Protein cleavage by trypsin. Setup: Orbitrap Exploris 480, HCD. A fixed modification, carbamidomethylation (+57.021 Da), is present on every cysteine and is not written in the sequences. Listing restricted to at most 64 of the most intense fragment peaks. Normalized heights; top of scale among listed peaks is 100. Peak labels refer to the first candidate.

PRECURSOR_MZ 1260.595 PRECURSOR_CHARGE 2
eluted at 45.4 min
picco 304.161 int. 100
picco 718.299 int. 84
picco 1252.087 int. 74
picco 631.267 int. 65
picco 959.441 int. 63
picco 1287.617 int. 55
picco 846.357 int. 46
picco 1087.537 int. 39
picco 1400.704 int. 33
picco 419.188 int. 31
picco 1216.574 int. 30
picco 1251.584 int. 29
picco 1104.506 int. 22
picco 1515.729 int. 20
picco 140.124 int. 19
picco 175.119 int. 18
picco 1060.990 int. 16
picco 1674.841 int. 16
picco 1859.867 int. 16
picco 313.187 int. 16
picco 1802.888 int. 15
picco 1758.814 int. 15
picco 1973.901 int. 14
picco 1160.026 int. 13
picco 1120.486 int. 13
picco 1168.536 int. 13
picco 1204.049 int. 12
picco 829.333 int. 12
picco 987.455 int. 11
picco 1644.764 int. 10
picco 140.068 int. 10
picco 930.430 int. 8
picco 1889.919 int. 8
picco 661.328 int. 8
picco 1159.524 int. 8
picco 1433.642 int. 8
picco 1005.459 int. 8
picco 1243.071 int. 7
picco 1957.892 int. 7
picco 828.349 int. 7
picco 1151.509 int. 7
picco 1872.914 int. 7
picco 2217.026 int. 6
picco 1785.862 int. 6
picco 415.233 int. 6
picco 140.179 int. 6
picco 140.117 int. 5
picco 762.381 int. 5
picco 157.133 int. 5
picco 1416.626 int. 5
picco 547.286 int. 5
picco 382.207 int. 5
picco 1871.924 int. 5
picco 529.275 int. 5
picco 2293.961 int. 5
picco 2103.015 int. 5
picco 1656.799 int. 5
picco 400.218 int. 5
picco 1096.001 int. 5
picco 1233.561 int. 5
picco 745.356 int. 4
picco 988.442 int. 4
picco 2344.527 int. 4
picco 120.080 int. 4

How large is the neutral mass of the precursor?
Computed: 2519.175 Da. Method: (m/z − 1.00728) × 2.

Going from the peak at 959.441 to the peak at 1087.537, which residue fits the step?
It works out to 128.096, which fits lysine (K) (residue mass 128.095).

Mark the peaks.
y1 175.119 | y2 304.161 | y3 419.188 | y5 631.267 | y6 718.299 | y7 846.357 | y8 959.441 | y9 1087.537 | y10 1216.574 | y11 1287.617 | y12 1400.704 | y13 1515.729 | y14 1644.764 | y15 1758.814 | y16 1859.867 | y16 2+ 930.430 | y17 1973.901 | y17 2+ 987.455 | y18 2+ 1060.990 | y19 2+ 1104.506 | y20 2+ 1168.536 | y21 2+ 1204.049 | b3 313.187 | b4 400.218 | b5 547.286 | b6 661.328 | b7 762.381 | b9 1005.459 | b10 1120.486 | b13 1433.642 | b15 1674.841 | b16 1802.888 | b17 1889.919 | b20 2217.026 | y7-H2O 828.349 | y7-NH3 829.333 | y19-NH3 2+ 1096.001 | y20-H2O 2+ 1159.524 | y20-NH3 2+ 1160.026 | b4-H2O 382.207 | b5-H2O 529.275 | b7-NH3 745.356 | b9-NH3 988.442 | b13-NH3 1416.626 | b16-NH3 1785.862 | b17-H2O 1871.924 | a2 157.133 | prec-H2O 2+ 1251.584 | prec-NH3 2+ 1252.087 | immonium F 120.080 | b17-H2O iso1 1872.914

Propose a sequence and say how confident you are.
- LAQSFNTNEDIAEKLQSPDDER (secure)